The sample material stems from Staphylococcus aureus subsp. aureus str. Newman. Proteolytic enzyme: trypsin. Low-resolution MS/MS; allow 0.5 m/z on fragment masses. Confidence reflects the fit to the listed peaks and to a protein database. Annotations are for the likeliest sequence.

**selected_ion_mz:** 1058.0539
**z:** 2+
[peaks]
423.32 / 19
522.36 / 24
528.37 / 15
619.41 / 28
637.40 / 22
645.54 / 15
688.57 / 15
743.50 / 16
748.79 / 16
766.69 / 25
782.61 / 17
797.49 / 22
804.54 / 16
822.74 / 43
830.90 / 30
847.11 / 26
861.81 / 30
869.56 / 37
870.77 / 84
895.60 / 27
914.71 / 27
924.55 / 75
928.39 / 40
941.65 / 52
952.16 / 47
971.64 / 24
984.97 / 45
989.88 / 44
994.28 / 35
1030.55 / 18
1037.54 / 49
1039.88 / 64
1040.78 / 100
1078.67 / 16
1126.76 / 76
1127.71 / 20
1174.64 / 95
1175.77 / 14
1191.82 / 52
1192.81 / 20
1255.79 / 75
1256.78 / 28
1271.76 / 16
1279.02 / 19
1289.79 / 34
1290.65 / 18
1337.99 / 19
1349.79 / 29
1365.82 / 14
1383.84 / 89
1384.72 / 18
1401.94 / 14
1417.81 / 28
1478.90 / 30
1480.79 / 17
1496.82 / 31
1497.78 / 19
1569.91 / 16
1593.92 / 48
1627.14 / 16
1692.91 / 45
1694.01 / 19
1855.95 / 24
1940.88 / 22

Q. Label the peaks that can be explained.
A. 423.32 [y(3)]; 522.36 [y(4)]; 637.40 [y(5)]; 766.69 [y(6)]; 924.55 [y(8)]; 1037.54 [y(9)]; 1174.64 [y(10)]; 1289.79 [y(11)]; 645.54 [y(11)++]; 1417.81 [y(12)]; 830.90 [y(14)++]; 895.60 [y(15)++]; 952.16 [y(16)++]; 941.65 [b(8)]; 1078.67 [b(9)]; 1191.82 [b(10)]; 1279.02 [b(11)]; 1349.79 [b(12)]; 1478.90 [b(13)]; 1593.92 [b(14)]; 797.49 [b(14)++]; 1692.91 [b(15)]; 847.11 [b(15)++]; 1855.95 [b(16)]; 619.41 [y(5)-H2O]; 1271.76 [y(11)-H2O]; 1175.77 [y(10) isotope]; 1192.81 [b(10) isotope]; 1290.65 [y(11) isotope]; 1694.01 [b(15) isotope]

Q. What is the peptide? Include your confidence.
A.
- VLIENEKDHLSAEDVYLK | firm, 99%

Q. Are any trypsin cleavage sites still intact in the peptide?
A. 1; cleavage was missed after K7.

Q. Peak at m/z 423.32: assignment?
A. The peak at m/z 423.32 is the ion y(3), which here means the last 3 residues (YLK), charge 1+.

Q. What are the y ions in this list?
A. y3, y4, y5, y6, y8, y9, y10, y11, y12, y14, y15 and y16.

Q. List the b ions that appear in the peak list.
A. b8, b9, b10, b11, b12, b13, b14, b15 and b16.